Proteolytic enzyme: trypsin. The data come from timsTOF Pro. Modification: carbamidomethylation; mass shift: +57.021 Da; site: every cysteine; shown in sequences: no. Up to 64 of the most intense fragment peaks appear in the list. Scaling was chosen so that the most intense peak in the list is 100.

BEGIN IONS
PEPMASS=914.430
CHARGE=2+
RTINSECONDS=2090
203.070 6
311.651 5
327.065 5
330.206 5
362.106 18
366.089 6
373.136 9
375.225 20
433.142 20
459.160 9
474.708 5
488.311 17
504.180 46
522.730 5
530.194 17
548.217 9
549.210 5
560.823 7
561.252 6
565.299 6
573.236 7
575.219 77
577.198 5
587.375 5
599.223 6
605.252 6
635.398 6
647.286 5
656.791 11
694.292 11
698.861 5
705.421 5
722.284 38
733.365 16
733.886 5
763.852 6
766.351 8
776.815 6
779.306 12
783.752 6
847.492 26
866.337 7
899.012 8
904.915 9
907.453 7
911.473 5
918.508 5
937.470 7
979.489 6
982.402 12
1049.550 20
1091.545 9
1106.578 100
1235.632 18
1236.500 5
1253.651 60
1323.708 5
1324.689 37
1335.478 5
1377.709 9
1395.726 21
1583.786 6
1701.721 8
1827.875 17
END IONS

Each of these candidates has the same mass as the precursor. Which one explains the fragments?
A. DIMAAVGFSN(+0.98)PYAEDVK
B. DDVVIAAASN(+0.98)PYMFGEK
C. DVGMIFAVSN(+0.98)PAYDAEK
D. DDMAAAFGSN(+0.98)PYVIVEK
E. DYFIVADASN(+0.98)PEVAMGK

Best fit: D

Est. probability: 98%
Matched peaks: 203.070 = a2, 362.106 = b3, 375.225 = y3, 433.142 = b4, 488.311 = y4, 504.180 = b5, 575.219 = b6, 587.375 = y5, 694.292 = a7, 722.284 = b7, 733.886 = y14^2+, 779.306 = b8, 847.492 = y7, 866.337 = b9, 1049.550 = y9, 1106.578 = y10, 1235.632 = y11-H2O, 1253.651 = y11, 1324.689 = y12, 1377.709 = y13-H2O, 1395.726 = y13